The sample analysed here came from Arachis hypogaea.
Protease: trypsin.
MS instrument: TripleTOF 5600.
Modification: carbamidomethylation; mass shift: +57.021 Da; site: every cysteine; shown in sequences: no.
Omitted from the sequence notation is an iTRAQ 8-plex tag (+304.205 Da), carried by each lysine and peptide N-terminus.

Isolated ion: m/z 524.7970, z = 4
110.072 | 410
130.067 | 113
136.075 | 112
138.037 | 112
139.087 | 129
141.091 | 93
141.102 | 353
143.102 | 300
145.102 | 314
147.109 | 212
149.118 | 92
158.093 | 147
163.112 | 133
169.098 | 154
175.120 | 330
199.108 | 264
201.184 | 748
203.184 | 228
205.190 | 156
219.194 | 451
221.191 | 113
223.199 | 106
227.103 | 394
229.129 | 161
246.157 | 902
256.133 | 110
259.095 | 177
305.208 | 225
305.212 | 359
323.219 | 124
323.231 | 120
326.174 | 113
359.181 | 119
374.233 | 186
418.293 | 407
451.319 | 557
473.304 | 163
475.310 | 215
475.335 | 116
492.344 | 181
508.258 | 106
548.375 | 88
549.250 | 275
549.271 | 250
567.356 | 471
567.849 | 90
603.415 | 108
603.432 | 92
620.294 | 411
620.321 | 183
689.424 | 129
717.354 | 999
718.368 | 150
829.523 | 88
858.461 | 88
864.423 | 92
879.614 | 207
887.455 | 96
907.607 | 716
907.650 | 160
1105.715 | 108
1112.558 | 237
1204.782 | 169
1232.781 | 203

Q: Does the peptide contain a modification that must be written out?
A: Nope.

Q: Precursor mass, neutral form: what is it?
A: 2095.159 Da; that is (m/z − 1.00728) times 4.

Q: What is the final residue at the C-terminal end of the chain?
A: Arginine, i.e. R.

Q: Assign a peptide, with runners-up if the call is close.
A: LGKPEVFPASTDAR
Match probability: 99%

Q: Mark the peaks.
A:
158.093	y1-NH3
175.120	y1
229.129	y2-NH3
246.157	y2
305.212	whole tag
326.174	internal PEV
359.181	y7^2
418.293	b1
475.310	b2
549.271	y5
567.356	b5^2
620.294	y6
717.354	y7
864.423	y8
879.614	a3
907.607	b3
1204.782	a6
1232.781	b6

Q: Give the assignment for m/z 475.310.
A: m/z 475.310 is due to b2, that is, the first 2 residues (LG), charge 1+.

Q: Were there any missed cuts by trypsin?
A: None present.

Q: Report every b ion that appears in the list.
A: b1, b2, b3, b5 and b6.

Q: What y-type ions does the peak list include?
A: y1, y2, y5, y6, y7 and y8.